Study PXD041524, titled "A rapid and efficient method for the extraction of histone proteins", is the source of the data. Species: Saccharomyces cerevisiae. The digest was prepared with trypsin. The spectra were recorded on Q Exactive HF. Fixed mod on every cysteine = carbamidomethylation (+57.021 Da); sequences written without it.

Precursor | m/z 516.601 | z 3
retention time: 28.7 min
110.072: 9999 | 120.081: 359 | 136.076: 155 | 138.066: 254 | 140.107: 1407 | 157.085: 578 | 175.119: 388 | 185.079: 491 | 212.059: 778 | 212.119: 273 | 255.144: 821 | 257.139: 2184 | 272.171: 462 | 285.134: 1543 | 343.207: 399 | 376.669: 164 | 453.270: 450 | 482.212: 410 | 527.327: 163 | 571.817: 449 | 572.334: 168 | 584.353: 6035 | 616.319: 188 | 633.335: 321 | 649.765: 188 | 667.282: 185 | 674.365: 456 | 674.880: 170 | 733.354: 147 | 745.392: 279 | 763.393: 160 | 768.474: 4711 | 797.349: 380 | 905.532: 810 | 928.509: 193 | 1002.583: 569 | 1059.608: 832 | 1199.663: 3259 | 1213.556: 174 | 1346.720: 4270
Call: HFGM(+15.99)GPHK(+56.03)GK(+56.03)APR - fairly high
Modified residues: oxidation on M4, propionylation on K8 and propionylation on K10
Chemical formula: C69H106N22O17S
Share of listed intensity explained: 74%
Backbone bonds with an ion: 10 of 12
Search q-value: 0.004
From protein: Large ribosomal subunit protein eL18B (RPL18B, P0CX50)
Position in protein: 152-164
Taxon: Saccharomyces cerevisiae
Order taken from the database: H1-F2, G3-M4
Interpreted peaks: 175.119 -> y1; 272.171 -> y2; 343.207 -> y3; 527.327 -> y4; 584.353 -> y5; 768.474 -> y6; 905.532 -> y7; 453.270 -> y7^2; 1002.583 -> y8; 1059.608 -> y9; 285.134 -> b2; 255.144 -> y2-NH3; 1199.663 -> y11-CH4SO; 482.212 -> b5-CH4SO; 257.139 -> a2; 110.072 -> imm(H); 120.081 -> imm(F)